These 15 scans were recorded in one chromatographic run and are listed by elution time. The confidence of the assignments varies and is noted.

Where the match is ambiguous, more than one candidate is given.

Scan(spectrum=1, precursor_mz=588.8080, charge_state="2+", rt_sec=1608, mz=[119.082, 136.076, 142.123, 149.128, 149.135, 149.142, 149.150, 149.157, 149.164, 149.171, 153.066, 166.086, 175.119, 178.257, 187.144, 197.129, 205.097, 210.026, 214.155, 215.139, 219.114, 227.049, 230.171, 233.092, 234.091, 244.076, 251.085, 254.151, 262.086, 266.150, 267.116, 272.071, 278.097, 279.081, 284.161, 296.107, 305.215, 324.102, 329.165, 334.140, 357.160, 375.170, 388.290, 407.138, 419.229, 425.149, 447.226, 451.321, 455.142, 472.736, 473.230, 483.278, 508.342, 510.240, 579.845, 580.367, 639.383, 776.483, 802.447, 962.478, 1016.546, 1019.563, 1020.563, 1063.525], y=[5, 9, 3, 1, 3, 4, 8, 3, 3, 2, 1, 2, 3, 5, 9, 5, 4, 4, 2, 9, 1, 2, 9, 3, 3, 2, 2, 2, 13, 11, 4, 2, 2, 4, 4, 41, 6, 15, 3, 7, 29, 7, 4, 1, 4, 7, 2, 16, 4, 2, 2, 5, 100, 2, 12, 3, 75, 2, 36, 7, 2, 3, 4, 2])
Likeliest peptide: ITC(cam)YMGK(tmtpro)
Reliability: very strong, 99%
Ion assignments: 451.321 -> y1+ +K(tmtpro), 508.342 -> y2+ +G, 639.383 -> y3+ +M, 802.447 -> y4+ +Y, 962.478 -> y5+ +C(cam), 1063.525 -> y6+ +T, 215.139 -> b2+ +IT, 375.170 -> b3+ +C(cam), 473.230 -> y5-NH3++, 197.129 -> b2-H2O+, 357.160 -> b3-H2O+, 187.144 -> a2+, 234.091 -> TC(cam)-CO internal, 244.076 -> TC(cam)-H2O internal, 262.086 -> TC(cam) internal, 296.107 -> C(cam)Y-CO internal, 324.102 -> C(cam)Y internal, 407.138 -> TC(cam)Y-H2O internal, 425.149 -> TC(cam)Y internal, 455.142 -> C(cam)YM internal, 136.076 -> immonium Y, 305.215 -> tag ion

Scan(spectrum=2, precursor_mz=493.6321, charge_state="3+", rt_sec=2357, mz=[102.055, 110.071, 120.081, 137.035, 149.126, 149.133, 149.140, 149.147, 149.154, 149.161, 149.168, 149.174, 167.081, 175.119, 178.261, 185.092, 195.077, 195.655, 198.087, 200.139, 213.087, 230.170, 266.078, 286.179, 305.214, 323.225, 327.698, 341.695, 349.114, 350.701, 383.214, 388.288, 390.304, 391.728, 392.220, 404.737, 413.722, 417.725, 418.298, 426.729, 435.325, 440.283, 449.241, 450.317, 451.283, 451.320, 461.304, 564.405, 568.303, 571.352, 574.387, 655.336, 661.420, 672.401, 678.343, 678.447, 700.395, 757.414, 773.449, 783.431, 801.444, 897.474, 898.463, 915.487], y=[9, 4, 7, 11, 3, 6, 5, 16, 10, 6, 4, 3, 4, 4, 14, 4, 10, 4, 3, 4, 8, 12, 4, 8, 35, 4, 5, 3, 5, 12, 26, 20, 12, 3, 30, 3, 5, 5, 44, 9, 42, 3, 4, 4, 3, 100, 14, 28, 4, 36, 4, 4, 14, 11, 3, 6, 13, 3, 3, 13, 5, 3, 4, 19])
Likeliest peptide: (tmtpro)-IH(ox)ETNLK(tmtpro)
Reliability: strong, 90%
Ion assignments: 451.320 -> y1+ +K(tmtpro), 564.405 -> y2+ +L, 678.447 -> y3+ +N, 418.298 -> b1+ +(tmtpro)-I, 571.352 -> b2+ +H(ox), 286.179 -> b2++, 700.395 -> b3+ +E, 350.701 -> b3++, 801.444 -> b4+ +T, 915.487 -> b5+ +N, 661.420 -> y3-NH3+, 341.695 -> b3-H2O++, 783.431 -> b4-H2O+, 392.220 -> b4-H2O++, 897.474 -> b5-H2O+, 898.463 -> b5-NH3+, 449.241 -> b5-H2O++, 390.304 -> a1+, 672.401 -> a3+, 773.449 -> a4+, 102.055 -> immonium E, 110.071 -> immonium H, 305.214 -> tag ion

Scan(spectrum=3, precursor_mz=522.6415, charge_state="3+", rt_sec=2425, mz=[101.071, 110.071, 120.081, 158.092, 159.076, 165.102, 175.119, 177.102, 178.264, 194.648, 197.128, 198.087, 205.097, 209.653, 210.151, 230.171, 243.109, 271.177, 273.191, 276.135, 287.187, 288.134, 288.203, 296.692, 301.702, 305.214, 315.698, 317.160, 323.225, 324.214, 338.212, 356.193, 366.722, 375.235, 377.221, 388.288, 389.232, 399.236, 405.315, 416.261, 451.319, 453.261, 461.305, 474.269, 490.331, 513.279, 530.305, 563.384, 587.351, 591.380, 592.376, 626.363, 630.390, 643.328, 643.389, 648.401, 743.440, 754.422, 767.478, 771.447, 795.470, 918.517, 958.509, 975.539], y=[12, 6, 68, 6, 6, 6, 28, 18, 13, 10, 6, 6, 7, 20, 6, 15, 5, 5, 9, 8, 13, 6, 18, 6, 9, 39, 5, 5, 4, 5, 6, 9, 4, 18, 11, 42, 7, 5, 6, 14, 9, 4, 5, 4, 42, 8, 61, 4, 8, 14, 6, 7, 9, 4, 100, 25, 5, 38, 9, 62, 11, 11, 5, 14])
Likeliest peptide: K(tmtpro)GTGFQLNQLR
Reliability: moderate, 65%
Runners-up: (tmtpro)-KGTGFQLNQLR (very weak, 30%)
Ion assignments, taking the likeliest candidate: 175.119 -> y1+ +R, 288.203 -> y2+ +L, 416.261 -> y3+ +Q, 530.305 -> y4+ +N, 643.389 -> y5+ +L, 771.447 -> y6+ +Q, 918.517 -> y7+ +F, 975.539 -> y8+ +G, 490.331 -> b2+ +K(tmtpro)G, 591.380 -> b3+ +T, 648.401 -> b4+ +G, 795.470 -> b5+ +F, 158.092 -> y1-NH3+, 271.177 -> y2-NH3+, 399.236 -> y3-NH3+, 513.279 -> y4-NH3+, 626.363 -> y5-NH3+, 754.422 -> y6-NH3+, 958.509 -> y8-NH3+, 287.187 -> b3-H2O++, 630.390 -> b4-H2O+, 315.698 -> b4-H2O++, 389.232 -> b5-H2O++, 453.261 -> b6-H2O++, 405.315 -> a1+, 563.384 -> a3+, 767.478 -> a5+, 159.076 -> GT internal, 177.102 -> GF-CO internal, 205.097 -> GF internal, 243.109 -> NQ internal, 276.135 -> FQ internal, 356.193 -> QLN internal, 101.071 -> immonium Q, 120.081 -> immonium F, 305.214 -> tag ion

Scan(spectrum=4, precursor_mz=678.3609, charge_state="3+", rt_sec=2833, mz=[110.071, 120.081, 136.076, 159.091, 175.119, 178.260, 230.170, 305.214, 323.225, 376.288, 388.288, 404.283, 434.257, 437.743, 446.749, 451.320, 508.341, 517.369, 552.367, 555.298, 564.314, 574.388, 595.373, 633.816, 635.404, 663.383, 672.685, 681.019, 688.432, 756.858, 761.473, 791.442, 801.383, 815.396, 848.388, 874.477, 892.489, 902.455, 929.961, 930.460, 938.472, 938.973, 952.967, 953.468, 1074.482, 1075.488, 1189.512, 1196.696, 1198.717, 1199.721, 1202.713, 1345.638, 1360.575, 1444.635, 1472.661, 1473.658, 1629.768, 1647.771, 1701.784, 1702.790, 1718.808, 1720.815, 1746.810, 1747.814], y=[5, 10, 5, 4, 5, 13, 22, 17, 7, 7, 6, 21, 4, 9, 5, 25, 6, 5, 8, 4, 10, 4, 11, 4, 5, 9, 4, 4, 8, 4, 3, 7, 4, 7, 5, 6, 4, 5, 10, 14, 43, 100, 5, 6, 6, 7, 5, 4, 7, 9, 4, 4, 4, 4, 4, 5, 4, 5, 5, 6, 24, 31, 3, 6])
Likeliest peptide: (tmtpro)-VLGNPSNEEMNAK(tmtpro) with a sodium ion in place of a proton (+21.982 Da) (unlocalised)
Reliability: weak, 40%
Ion assignments: 451.320 -> y1+ +K(tmtpro), 1345.638 -> y9+, 815.396 -> y12++ +LGN, 404.283 -> b1+ +(tmtpro)-V, 517.369 -> b2+ +L, 574.388 -> b3+ +G, 688.432 -> b4+ +N, 376.288 -> a1+, 672.685 -> prec-NH3+++, 305.214 -> tag ion

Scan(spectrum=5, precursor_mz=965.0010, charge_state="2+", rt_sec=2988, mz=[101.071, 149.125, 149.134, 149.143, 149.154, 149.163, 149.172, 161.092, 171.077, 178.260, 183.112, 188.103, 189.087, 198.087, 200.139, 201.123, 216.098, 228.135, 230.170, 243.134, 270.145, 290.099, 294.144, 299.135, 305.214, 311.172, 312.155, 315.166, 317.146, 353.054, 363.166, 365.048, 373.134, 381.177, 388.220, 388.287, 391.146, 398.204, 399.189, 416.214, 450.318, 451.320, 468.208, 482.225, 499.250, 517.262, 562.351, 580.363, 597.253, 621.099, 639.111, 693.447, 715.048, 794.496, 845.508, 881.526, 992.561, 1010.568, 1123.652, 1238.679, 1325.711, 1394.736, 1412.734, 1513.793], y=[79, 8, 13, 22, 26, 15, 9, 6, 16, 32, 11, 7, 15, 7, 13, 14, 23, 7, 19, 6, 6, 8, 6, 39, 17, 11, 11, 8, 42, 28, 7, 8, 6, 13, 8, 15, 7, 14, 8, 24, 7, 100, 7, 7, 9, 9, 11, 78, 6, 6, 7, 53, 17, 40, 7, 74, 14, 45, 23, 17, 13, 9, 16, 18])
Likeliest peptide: TSQVTSSDLESTLEK(tmtpro)
Reliability: very strong, 99%
Ion assignments: 451.320 -> y1+ +K(tmtpro), 580.363 -> y2+ +E, 693.447 -> y3+ +L, 794.496 -> y4+ +T, 881.526 -> y5+ +S, 1010.568 -> y6+ +E, 1123.652 -> y7+ +L, 1238.679 -> y8+ +D, 1325.711 -> y9+ +S, 1412.734 -> y10+ +S, 1513.793 -> y11+ +T, 189.087 -> b2+ +TS, 317.146 -> b3+ +Q, 416.214 -> b4+ +V, 517.262 -> b5+ +T, 562.351 -> y2-H2O+, 992.561 -> y6-H2O+, 1394.736 -> y10-H2O+, 171.077 -> b2-H2O+, 299.135 -> b3-H2O+, 398.204 -> b4-H2O+, 399.189 -> b4-NH3+, 499.250 -> b5-H2O+, 161.092 -> a2+, 388.220 -> a4+, 183.112 -> VT-H2O internal, 188.103 -> SQ-CO internal, 198.087 -> SQ-H2O internal, 200.139 -> QV-CO internal, 201.123 -> VT internal, 216.098 -> SQ internal, 228.135 -> QV internal, 243.134 -> LE internal, 290.099 -> SSD internal, 315.166 -> SQV internal, 391.146 -> TSSD internal, 101.071 -> immonium Q, 305.214 -> tag ion

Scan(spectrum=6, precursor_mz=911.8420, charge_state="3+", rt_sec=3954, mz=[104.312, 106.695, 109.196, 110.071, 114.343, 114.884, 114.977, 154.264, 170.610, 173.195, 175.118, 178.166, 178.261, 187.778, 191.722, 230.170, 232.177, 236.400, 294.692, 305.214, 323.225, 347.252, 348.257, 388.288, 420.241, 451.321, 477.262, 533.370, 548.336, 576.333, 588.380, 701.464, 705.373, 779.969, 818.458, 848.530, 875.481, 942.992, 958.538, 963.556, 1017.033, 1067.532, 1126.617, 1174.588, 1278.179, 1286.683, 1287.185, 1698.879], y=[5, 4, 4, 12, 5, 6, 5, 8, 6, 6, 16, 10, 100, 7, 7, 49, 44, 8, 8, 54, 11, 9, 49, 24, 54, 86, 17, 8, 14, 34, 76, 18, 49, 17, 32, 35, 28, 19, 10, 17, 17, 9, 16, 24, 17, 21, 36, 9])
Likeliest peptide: (tmtpro)-DGVELGPSDK(tmtpro)YDFLHK(tmtpro) selected as M+1
Reliability: very strong, 99%
Ion assignments: 451.321 -> y1+ +K(tmtpro), 588.380 -> y2+ +H, 294.692 -> y2++, 701.464 -> y3+ +L, 848.530 -> y4+ +F, 963.556 -> y5+ +D, 1126.617 -> y6+ +Y, 779.969 -> y7++ +K(tmtpro), 420.241 -> b1+ +(tmtpro)-D, 477.262 -> b2+ +G, 576.333 -> b3+ +V, 705.373 -> b4+ +E, 818.458 -> b5+ +L, 875.481 -> b6+ +G, 1174.588 -> b9+ +PSD, 942.992 -> b12++ +K(tmtpro)YD, 548.336 -> a3+, 110.071 -> immonium H, 305.214 -> tag ion

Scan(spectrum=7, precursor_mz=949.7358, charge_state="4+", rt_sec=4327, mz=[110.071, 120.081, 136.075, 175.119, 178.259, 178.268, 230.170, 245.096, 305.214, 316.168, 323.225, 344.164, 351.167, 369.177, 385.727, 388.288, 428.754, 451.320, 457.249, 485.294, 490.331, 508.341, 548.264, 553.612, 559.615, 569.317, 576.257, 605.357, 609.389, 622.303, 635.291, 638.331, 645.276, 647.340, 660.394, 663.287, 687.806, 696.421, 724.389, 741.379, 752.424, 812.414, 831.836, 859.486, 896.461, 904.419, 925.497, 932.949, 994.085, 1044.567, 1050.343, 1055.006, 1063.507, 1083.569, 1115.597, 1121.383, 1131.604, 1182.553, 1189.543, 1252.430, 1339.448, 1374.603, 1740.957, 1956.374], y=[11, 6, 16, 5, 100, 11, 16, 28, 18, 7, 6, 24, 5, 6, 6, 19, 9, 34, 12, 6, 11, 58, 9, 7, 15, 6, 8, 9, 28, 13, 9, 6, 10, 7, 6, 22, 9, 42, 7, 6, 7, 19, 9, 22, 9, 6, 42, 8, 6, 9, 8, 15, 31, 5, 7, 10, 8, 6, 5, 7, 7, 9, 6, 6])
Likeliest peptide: FGSFHSPALEDADFDGK(tmtpro)PM(ox)VLVAGQYSTGK(tmtpro)
Reliability: moderate, 80%
Runners-up: FGSFHSPALEDADFDGK(tmtpro)P(ox)MVLVAGQYSTGK(tmtpro) (very weak, 10%)
Ion assignments, taking the likeliest candidate: 451.320 -> y1+ +K(tmtpro), 508.341 -> y2+ +G, 609.389 -> y3+ +T, 696.421 -> y4+ +S, 859.486 -> y5+ +Y, 1044.567 -> y7+ +GQ, 1115.597 -> y8+ +A, 576.257 -> b5+, 663.287 -> b6+ +S, 1374.603 -> b13+, 687.806 -> b13++, 1063.507 -> b17++, 490.331 -> y2-H2O+, 645.276 -> b6-H2O+, 1055.006 -> b17-NH3++, 548.264 -> a5+, 635.291 -> a6+, 344.164 -> PM(ox)V internal, 457.249 -> PM(ox)VL internal, 605.357 -> DGK(tmtpro) internal, 752.424 -> FDGK(tmtpro) internal, 110.071 -> immonium H, 120.081 -> immonium F, 136.075 -> immonium Y, 305.214 -> tag ion

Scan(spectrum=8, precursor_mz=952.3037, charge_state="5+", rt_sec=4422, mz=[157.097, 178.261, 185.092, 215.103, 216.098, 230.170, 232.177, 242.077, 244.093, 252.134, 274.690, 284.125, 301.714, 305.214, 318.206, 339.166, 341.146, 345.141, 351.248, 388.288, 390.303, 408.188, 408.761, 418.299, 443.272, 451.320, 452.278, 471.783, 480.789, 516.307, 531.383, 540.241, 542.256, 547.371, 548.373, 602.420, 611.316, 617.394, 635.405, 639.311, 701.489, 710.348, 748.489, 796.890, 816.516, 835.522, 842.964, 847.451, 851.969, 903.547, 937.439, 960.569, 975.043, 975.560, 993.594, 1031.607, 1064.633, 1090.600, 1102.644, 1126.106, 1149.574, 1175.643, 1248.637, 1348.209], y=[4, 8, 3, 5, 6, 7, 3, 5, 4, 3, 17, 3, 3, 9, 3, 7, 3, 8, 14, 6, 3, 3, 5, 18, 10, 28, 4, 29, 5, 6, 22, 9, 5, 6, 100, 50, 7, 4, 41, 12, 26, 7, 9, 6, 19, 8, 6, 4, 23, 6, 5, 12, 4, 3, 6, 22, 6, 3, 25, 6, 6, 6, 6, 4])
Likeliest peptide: (tmtpro)-LLAVDSGAAPSDDK(tmtpro)GSSAVTNELC(cam)SPPGSSNVAGTSLSPK(tmtpro) selected as M+1
Reliability: strong, 85%
Runners-up: (tmtpro)-LLAVDSGAAPSDDK(tmtpro)GSSAVTN(deam)ELC(cam)SPPGSSNVAGTSLSPK(tmtpro) (very weak, 10%)
Ion assignments, taking the likeliest candidate: 451.320 -> y1+ +K(tmtpro), 548.373 -> y2+ +P, 274.690 -> y2++, 635.405 -> y3+ +S, 318.206 -> y3++, 748.489 -> y4+ +L, 835.522 -> y5+ +S, 993.594 -> y7+ +GT, 1064.633 -> y8+ +A, 851.969 -> y15++, 418.299 -> b1+ +(tmtpro)-L, 531.383 -> b2+ +L, 602.420 -> b3+ +A, 701.489 -> b4+ +V, 816.516 -> b5+ +D, 903.547 -> b6+ +S, 960.569 -> b7+ +G, 1031.607 -> b8+ +A, 1102.644 -> b9+ +A, 975.043 -> b14++, 1126.106 -> b18++, 1175.643 -> b19++ +V, 617.394 -> y3-H2O+, 842.964 -> y15-H2O++, 390.303 -> a1+, 157.097 -> PS-CO internal, 185.092 -> PS internal, 215.103 -> VD internal, 216.098 -> TN internal, 244.093 -> NE internal, 252.134 -> PPG internal, 339.166 -> SPPG internal, 345.141 -> TNE internal, 540.241 -> PPGSSN internal, 542.256 -> PGSSNV internal, 847.451 -> PSDDK(tmtpro) internal, 305.214 -> tag ion

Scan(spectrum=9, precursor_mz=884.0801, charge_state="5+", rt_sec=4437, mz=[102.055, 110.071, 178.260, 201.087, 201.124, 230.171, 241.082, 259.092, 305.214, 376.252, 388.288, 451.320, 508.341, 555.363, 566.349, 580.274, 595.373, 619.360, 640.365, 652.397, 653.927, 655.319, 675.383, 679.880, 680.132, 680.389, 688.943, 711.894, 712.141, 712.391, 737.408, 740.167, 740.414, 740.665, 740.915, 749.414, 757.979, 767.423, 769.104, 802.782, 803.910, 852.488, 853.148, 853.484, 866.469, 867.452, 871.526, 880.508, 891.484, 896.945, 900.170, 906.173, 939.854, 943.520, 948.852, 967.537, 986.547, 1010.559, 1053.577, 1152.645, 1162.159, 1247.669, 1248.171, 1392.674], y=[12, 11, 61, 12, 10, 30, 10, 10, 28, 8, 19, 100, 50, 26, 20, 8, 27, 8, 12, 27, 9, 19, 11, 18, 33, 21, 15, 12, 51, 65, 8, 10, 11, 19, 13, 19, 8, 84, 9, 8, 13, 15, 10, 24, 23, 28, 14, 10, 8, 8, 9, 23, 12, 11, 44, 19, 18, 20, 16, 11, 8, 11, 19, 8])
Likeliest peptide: (tmtpro)-TIGTK(tmtpro)PVAHIDQFTADM(ox)LGSAELAEEVSLN(deam)GSGK(tmtpro)
Reliability: strong, 90%
Ion assignments: 451.320 -> y1+ +K(tmtpro), 508.341 -> y2+ +G, 595.373 -> y3+ +S, 652.397 -> y4+ +G, 767.423 -> y5+ +N(deam), 880.508 -> y6+ +L, 967.537 -> y7+ +S, 555.363 -> b5++, 688.943 -> b8++ +PVA, 871.526 -> b11++ +HID, 1152.645 -> b16++, 749.414 -> y5-H2O+, 102.055 -> immonium E, 110.071 -> immonium H, 305.214 -> tag ion

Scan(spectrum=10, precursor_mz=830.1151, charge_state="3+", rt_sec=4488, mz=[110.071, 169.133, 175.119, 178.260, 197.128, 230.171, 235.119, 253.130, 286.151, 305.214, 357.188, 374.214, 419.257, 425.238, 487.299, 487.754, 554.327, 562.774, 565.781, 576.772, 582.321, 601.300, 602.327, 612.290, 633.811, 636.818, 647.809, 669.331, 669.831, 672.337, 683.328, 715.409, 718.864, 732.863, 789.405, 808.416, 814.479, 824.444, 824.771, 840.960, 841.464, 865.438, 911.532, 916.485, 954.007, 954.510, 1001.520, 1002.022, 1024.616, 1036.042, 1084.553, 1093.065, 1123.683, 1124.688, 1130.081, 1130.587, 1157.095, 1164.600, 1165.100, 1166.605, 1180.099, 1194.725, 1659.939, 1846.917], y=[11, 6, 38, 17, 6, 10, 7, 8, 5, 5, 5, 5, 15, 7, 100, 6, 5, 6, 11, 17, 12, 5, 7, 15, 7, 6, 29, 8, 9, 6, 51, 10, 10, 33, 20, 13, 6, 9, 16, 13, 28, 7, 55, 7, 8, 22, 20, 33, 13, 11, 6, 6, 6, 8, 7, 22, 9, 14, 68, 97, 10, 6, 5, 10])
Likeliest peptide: not identified

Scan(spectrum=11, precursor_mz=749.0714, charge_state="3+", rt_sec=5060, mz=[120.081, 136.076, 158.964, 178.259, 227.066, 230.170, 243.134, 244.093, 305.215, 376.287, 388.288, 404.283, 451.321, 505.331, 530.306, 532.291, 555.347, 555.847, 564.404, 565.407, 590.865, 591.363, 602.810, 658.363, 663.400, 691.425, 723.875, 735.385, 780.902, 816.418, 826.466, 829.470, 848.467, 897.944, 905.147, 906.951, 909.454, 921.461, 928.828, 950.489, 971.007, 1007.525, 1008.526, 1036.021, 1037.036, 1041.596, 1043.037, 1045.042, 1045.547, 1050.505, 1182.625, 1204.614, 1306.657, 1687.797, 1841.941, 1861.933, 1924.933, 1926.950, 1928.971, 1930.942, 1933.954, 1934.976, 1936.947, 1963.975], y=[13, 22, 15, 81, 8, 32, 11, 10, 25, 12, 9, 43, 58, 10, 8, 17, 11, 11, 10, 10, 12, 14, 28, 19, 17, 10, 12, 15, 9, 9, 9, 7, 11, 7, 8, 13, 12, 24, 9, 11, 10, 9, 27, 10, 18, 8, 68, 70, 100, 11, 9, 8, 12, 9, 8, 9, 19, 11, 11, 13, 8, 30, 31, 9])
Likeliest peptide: (tmtpro)-VTSAYLQDIENAYK(tmtpro) + a sodium ion in place of a proton (+21.982 Da) (site open)
Reliability: strong, 90%
Ion assignments: 451.321 -> y1+ +K(tmtpro), 1041.596 -> y6+, 1306.657 -> y8+ +QD(na), 1841.941 -> y13+, 921.461 -> y13++, 404.283 -> b1+ +(tmtpro)-V, 505.331 -> b2+ +T, 663.400 -> b4+ +SA, 826.466 -> b5+ +Y, 1204.614 -> b8+ +LQD(na), 376.287 -> a1+, 136.076 -> immonium Y, 305.215 -> tag ion

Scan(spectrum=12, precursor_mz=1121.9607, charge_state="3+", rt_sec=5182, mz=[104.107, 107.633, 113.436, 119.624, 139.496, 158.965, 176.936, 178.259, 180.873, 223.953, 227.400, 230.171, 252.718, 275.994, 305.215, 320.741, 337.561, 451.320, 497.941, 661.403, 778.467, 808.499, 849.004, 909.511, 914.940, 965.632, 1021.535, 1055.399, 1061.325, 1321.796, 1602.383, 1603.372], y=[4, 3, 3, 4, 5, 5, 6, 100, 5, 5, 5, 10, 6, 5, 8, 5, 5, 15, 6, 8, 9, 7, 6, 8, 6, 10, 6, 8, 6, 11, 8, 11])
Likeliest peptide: (tmtpro)-LK(tmtpro)DLGADYVLTEEELRMPETK(tmtpro) selected as M+1
Reliability: strong, 90%
Ion assignments: 451.320 -> y1+ +K(tmtpro), 778.467 -> y4+ +PET, 909.511 -> y5+ +M, 1021.535 -> y14++, 965.632 -> b3+ +(tmtpro)-LK(tmtpro)D, 1321.796 -> b7+, 661.403 -> b7++, 849.004 -> b10++ +YVL, 305.215 -> tag ion

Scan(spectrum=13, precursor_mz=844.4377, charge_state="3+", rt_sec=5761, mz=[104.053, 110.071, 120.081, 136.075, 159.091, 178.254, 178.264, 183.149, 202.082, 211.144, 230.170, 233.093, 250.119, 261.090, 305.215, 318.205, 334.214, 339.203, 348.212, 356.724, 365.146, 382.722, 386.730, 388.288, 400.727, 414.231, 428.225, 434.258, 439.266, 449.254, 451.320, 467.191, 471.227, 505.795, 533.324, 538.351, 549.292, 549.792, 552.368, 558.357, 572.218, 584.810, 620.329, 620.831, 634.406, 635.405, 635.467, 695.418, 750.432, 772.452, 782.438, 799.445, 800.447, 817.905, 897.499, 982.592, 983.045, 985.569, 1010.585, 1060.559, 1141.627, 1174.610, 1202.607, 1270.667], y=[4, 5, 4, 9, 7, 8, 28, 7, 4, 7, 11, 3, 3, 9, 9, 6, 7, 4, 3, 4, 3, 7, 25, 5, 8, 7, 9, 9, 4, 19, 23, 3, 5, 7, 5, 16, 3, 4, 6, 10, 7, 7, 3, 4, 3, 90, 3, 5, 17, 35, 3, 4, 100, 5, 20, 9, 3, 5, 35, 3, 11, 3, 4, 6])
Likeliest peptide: (tmtpro)-EVN(-nh3)GLPIMESNYFDPSK(tmtpro)
Reliability: moderate, 70%
Ion assignments: 451.320 -> y1+ +K(tmtpro), 538.351 -> y2+ +S, 635.405 -> y3+ +P, 318.205 -> y3++, 750.432 -> y4+ +D, 449.254 -> y5++ +F, 1060.559 -> y6+ +Y, 1174.610 -> y7+ +N, 817.905 -> y11++, 434.258 -> b1+ +(tmtpro)-E, 533.324 -> b2+ +V, 800.447 -> b5+ +N(-nh3)GL, 897.499 -> b6+ +P, 1010.585 -> b7+ +I, 1141.627 -> b8+ +M, 1270.667 -> b9+ +E, 782.438 -> b5-H2O+, 772.452 -> a5+, 982.592 -> a7+, 183.149 -> LP-CO internal, 202.082 -> SN internal, 211.144 -> LP internal, 233.093 -> ME-CO internal, 261.090 -> ME internal, 365.146 -> SNY internal, 471.227 -> PIME internal, 104.053 -> immonium M, 120.081 -> immonium F, 136.075 -> immonium Y, 305.215 -> tag ion

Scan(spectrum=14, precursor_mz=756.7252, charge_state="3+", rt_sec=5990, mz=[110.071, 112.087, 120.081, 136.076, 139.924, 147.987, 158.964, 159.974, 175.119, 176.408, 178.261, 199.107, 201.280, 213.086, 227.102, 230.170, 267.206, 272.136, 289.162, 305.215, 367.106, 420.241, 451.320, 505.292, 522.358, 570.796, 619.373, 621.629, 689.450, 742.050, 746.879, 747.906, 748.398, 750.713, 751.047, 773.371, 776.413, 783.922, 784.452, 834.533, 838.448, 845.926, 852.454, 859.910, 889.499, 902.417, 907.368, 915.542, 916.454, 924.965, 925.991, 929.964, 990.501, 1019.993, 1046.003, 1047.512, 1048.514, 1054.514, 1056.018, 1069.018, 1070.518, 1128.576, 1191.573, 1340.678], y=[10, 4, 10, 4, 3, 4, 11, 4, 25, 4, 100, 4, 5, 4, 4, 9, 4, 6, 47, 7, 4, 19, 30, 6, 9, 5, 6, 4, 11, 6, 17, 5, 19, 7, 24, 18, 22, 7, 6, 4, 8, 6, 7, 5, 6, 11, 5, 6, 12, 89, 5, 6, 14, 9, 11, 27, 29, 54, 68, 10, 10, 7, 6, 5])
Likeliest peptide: no reliable match

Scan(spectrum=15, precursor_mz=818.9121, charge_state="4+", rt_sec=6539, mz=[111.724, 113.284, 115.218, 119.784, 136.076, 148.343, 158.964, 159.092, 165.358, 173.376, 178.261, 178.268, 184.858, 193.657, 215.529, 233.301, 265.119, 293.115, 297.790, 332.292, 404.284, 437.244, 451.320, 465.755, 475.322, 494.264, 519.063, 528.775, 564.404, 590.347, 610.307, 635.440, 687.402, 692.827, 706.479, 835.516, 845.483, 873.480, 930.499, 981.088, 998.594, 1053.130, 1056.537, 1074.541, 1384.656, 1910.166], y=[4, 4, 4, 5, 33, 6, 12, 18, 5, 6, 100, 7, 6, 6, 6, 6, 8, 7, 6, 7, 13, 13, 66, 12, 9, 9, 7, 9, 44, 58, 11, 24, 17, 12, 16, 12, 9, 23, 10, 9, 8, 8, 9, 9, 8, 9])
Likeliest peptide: (tmtpro)-VADPWGGSYM(ox)MESLTNDVYEAALK(tmtpro) selected as M+1
Reliability: strong, 95%
Ion assignments: 451.320 -> y1+ +K(tmtpro), 564.404 -> y2+ +L, 635.440 -> y3+ +A, 706.479 -> y4+ +A, 835.516 -> y5+ +E, 998.594 -> y6+ +Y, 404.284 -> b1+ +(tmtpro)-V, 475.322 -> b2+ +A, 590.347 -> b3+ +D, 687.402 -> b4+ +P, 873.480 -> b5+ +W, 930.499 -> b6+ +G, 1384.656 -> b10+, 1056.537 -> b8-H2O+, 845.483 -> a5+, 265.119 -> YE-CO internal, 293.115 -> YE internal, 136.076 -> immonium Y, 159.092 -> immonium W

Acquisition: Origin (species): Mus musculus. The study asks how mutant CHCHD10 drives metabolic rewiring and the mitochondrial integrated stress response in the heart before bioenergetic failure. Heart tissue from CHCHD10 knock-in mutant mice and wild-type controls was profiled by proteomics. Sample conditions: material: heart. Protein cleavage by trypsin. Which instrument and fragmentation? Orbitrap Fusion Lumos and HCD.